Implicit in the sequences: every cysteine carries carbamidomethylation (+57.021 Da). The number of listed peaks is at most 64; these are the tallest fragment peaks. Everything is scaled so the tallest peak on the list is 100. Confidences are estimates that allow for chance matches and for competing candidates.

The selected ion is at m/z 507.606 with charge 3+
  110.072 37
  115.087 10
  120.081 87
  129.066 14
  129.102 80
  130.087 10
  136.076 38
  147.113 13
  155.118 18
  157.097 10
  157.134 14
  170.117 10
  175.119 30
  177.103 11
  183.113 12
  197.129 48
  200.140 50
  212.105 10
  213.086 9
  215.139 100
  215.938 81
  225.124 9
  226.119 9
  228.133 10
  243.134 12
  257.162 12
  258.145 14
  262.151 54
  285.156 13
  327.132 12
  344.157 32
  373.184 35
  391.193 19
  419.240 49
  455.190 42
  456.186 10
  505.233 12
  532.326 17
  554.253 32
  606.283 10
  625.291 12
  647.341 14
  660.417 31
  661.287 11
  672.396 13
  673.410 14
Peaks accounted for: y1 (175.119); y3 (419.240); y4 (532.326); y5 (660.417); y10^2+ (647.341); b2 (228.133); b3 (285.156); a2 (200.140); a3 (257.162); imm(H) (110.072); imm(F) (120.081); imm(Y) (136.076)
Ranking:
1. NLGFEYHKLPFR: 99%
Chemical formula: C73H105N19O17
Calculated mass: 1519.7936 Da
Explained intensity: 33%
Bond coverage: 6 of 11
Protein: Branched-chain-amino-acid aminotransferase (IGS65_002285, A0AAX1K3V3)
Organism: Streptococcus mutans
Observed mass: 1519.796 Da
Residues whose order the peaks leave open: N1-L2, F4-H7, P10-F11

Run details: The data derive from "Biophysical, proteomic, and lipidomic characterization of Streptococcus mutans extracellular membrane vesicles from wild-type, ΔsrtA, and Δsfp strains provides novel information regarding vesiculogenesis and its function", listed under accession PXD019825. Sample origin: Streptococcus mutans serotype C. Conditions of this sample: material: cytoplasmic membrane; medium: Terleckyj defined medium; genotype: sfp deletion. Proteins were subjected to digestion with trypsin. The peptides were measured on Q Exactive HF.